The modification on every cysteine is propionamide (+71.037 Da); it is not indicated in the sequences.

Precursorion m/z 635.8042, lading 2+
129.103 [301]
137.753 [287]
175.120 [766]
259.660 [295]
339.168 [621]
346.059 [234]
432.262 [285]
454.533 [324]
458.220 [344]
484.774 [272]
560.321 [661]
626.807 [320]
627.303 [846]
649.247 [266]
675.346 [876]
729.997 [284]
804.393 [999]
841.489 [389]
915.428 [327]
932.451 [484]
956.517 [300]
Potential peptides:
1) (-17.03)-QNLQEDQKER (90%)
Mods: cyclisation to pyroglutamate on the N-terminus; Elemental formula: C51H83N17O21; Monoisotopic mass: 1269.5949 Da; Bonds covered: 6 of 9; Source protein: ATP-binding protein (SAMN02745219_01082, A0A1M6E0A6); Location: 274-283; Residues whose order the peaks leave open: Q1-L3, K8-E9
Ions assigned: y(1) +R 175.12; y(3) +KE 432.26; y(4) +Q 560.32; y(5) +D 675.35; y(6) +E 804.39; y(7) +Q 932.45; b(3) +(-17.03)-QNL 339.17; y(7)-NH3 915.43; y(7)-NH3^2 458.22; p-H2O^2 626.81; p-NH3^2 627.30

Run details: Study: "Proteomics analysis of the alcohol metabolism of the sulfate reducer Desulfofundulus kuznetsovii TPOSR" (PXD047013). Biological source: Desulfofundulus sp. TPOSR. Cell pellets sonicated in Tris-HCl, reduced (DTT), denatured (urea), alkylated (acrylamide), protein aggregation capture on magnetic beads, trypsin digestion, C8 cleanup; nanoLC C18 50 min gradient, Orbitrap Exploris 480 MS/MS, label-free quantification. Sample details: strain: TPOSR (DSM 110707); genome: GCF_011393055.1; material: cells; treatment: lactate (20 mM) as electron donor; time: mid-exponential phase. Proteins were proteolysed with trypsin. Instrument and fragmentation method: Orbitrap Exploris 480, HCD.